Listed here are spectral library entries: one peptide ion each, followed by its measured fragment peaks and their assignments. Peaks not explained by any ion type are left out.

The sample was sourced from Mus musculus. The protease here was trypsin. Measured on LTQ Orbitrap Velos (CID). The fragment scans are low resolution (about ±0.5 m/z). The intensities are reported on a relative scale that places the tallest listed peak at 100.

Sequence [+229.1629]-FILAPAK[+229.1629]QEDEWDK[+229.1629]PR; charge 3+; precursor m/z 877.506
315.3 : 12 [y3++]
349.2 : 4 [a1+]
377.2 : 11 [b1+]
490.3 : 13 [b2+]
530.4 : 14 [y6++]
603.4 : 18 [b3+]
604.4 : 5 [b3+ isotope]
629.4 : 53 [y3+]
630.4 : 14 [y3+ isotope]
664.5 : 4 [b8++]
674.5 : 22 [b4+]
675.5 : 5 [b4+ isotope]
729.1 : 6 [b9++]
786.6 : 47 [b10++]
851.1 : 17 [b11++]
930.5 : 9 [y5+]
979.1 : 39 [y12++]
1001.6 : 100 [b13++]
1014.5 : 20 [y13++]
1059.5 : 25 [y6+]
1060.6 : 9 [y6+ isotope]
1071.2 : 26 [y14++]
1127.7 : 26 [y15++]
1174.5 : 6 [y7+]
1180.1 : 9 [b14++]
1228.8 : 10 [b15++]
Confidence: 99%

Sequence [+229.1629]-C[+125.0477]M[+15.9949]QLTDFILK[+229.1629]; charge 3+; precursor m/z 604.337
376.3 : 100 [y1+]
377.2 : 30 [y1+ isotope]
474.4 : 14 [b5++ or y6-H2O++]
489.4 : 94 [y2+]
490.4 : 32 [y2+ isotope]
661.8 : 72 [b8++]
718.3 : 41 [b9++]
733.3 : 4 [b3+]
846.4 : 5 [b4+]
847.3 : 4 [b4+ isotope]
1062.4 : 17 [b6+]
1063.5 : 14 [b6+ isotope]
1209.4 : 7 [b7+]
Confidence: 99%

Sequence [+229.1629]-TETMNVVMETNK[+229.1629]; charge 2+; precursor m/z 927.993
331.2 : 7 [b1+]
376.3 : 7 [y1+]
432.3 : 3 [a2+]
460.3 : 19 [b2+]
490.4 : 9 [y2+]
561.4 : 11 [b3+]
591.4 : 39 [y3+]
592.5 : 5 [y3+ isotope]
674.3 : 3 [b4-H2O+]
692.4 : 20 [b4+]
693.3 : 3 [b4+ isotope]
720.5 : 26 [y4+]
778.4 : 4 [a5+]
806.4 : 33 [b5+]
807.4 : 11 [b5+ isotope]
851.5 : 47 [y5+]
852.5 : 8 [y5+ isotope]
877.4 : 8 [a6+]
887.5 : 5 [b6-H2O+]
905.5 : 100 [b6+]
906.5 : 28 [b6+ isotope]
919.2 : 46 [precursor-H2O++]
950.5 : 53 [y6+]
951.5 : 7 [y6+ isotope]
1004.4 : 57 [b7+]
1005.5 : 11 [b7+ isotope]
1049.5 : 15 [y7+]
1050.5 : 3 [y7+ isotope]
1135.4 : 19 [b8+]
1136.4 : 3 [b8+ isotope]
1163.6 : 26 [y8+]
1164.6 : 4 [y8+ isotope]
1264.5 : 25 [b9+]
1265.6 : 7 [b9+ isotope]
1294.6 : 17 [y9+]
1295.7 : 4 [y9+ isotope]
1365.5 : 7 [b10+]
1395.6 : 28 [y10+]
1396.8 : 5 [y10+ isotope]
1479.7 : 10 [b11+]
1480.6 : 8 [b11+ isotope]
1506.7 : 3 [y11-H2O+]
1524.7 : 15 [y11+]
Confidence: 99%

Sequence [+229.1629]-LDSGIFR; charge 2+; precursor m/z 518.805
158.1 : 3 [y1-NH3+]
175.1 : 10 [y1+]
305.2 : 12 [y2-NH3+]
315.3 : 4 [a1+]
322.2 : 3 [y2+]
343.3 : 7 [b1+]
458.3 : 87 [b2+]
459.3 : 4 [b2+ isotope]
492.3 : 5 [y4+]
509.9 : 34 [precursor-H2O++]
545.3 : 4 [b3+]
562.3 : 7 [y5-NH3+]
579.4 : 100 [y5+]
580.4 : 8 [y5+ isotope]
602.4 : 14 [b4+]
687.5 : 11 [a5+]
694.4 : 12 [y6+]
715.4 : 50 [b5+]
716.4 : 3 [b5+ isotope]
862.5 : 25 [b6+]
863.5 : 4 [b6+ isotope]
Confidence: 95%